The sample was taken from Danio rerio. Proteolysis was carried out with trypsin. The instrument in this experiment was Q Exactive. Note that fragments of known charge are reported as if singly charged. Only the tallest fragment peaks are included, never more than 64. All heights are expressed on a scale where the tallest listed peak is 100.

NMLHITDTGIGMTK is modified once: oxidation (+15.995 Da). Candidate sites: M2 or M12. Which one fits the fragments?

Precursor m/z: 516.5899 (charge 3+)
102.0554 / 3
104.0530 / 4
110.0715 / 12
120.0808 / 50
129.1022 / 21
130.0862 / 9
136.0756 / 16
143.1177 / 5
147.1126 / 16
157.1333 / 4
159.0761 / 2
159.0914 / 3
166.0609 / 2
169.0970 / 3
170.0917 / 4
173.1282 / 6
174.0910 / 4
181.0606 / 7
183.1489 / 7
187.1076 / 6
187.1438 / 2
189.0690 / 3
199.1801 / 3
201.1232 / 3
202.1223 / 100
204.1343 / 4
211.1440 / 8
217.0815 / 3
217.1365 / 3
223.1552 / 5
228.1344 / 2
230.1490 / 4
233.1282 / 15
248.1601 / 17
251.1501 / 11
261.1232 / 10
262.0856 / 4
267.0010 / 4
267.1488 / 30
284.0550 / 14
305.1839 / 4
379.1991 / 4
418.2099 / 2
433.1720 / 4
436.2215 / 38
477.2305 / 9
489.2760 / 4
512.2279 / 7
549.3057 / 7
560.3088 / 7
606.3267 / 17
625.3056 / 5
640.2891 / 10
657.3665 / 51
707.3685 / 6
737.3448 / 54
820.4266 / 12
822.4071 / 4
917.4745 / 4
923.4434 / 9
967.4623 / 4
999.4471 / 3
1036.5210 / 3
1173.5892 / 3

Take y(4) at 436.2215, y(6) at 606.3267 and y(9) at 923.4434: this evidence fits M2 and not M12. The site is M2: NM[Oxidation]LHITDTGIGMTK.

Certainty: near certain, 99%
Identified fragments: {"y(1)": 147.11, "y(2)": 248.16, "y(3)": 379.20, "y(4)": 436.22, "y(5)": 549.31, "y(6)": 606.33, "y(7)": 707.37, "y(8)": 822.41, "y(9)": 923.44, "y(10)": 1036.52, "y(11)": 1173.59, "b(2)": 262.09, "b(4)": 512.23, "b(5)": 625.31, "b(9)": 999.45, "y(1)-H2O": 129.10, "y(1)-NH3": 130.09, "y(2)-H2O": 230.15, "y(4)-H2O": 418.21, "internal-GIG": 228.13, "Imm-M": 104.05, "Imm-H": 110.07}